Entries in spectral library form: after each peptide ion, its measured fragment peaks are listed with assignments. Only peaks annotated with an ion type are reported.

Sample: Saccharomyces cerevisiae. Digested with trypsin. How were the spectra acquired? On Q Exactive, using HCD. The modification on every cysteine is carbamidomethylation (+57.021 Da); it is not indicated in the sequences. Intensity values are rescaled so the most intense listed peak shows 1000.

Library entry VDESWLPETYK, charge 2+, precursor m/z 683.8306
- 102.055|85 (imm(E))
- 129.102|220 (y1-H2O)
- 130.086|127 (y1-NH3)
- 136.075|210 (imm(Y))
- 147.113|240 (y1)
- 159.091|228 (imm(W))
- 187.107|241 (a2)
- 199.071|31 (int ES-H2O)
- 215.102|447 (b2)
- 217.081|88 (int ES)
- 227.102|102 (int PE)
- 245.076|152 (int DE)
- 274.118|92 (int SW)
- 310.140|46 (int PET-H2O)
- 310.174|124 (y2)
- 314.096|43 (int DES-H2O)
- 328.148|53 (int PET)
- 332.109|100 (int DES)
- 344.146|34 (b3)
- 411.222|228 (y3)
- 431.175|39 (b4)
- 491.210|41 (int PETY)
- 637.317|1000 (y5)
- 732.393|30 (y6-H2O)
- 750.397|324 (y6)
- 936.471|135 (y7)
- 1023.505|145 (y8)
- 1152.550|78 (y9)
- 1267.570|88 (y10)
Match confidence: 99%

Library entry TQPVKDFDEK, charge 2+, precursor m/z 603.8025
- 84.045|158 (imm(E-H2O))
- 84.081|479 (imm(K-NH3))
- 101.071|55 (imm(Q))
- 129.102|504 (y1-H2O)
- 130.085|167 (y1-NH3)
- 147.113|426 (y1)
- 202.117|54 (a2)
- 212.102|151 (b2-H2O)
- 230.112|848 (b2)
- 258.143|620 (y2-H2O)
- 276.155|371 (y2)
- 489.249|284 (y8++)
- 538.246|217 (y4)
- 653.270|175 (y5)
- 702.346|313 (int PVKDFD)
- 781.368|272 (y6)
- 880.444|151 (y7)
- 959.464|51 (y8-H2O)
- 977.482|1000 (y8)
Match confidence: 99%

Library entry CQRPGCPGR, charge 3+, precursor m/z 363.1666
- 84.045|203 (imm(Q-NH3))
- 112.087|167 (imm(R-NH3))
- 133.043|578 (a1)
- 158.092|77 (y1-NH3)
- 165.100|260 (y3++)
- 175.118|490 (y1)
- 232.139|156 (y2)
- 312.166|97 (y3-NH3)
- 322.151|90 (y6++)
- 329.192|1000 (y3)
- 357.162|162 (precursor-H2O+++)
- 400.202|292 (y7++)
- 428.170|126 (b3-NH3)
- 445.197|62 (b3)
- 455.718|360 (y8-NH3++)
- 464.231|356 (y8++)
- 546.244|65 (y5)
- 582.243|182 (b5-NH3)
- 599.268|101 (b5)
- 643.297|180 (y6)
Match confidence: 99%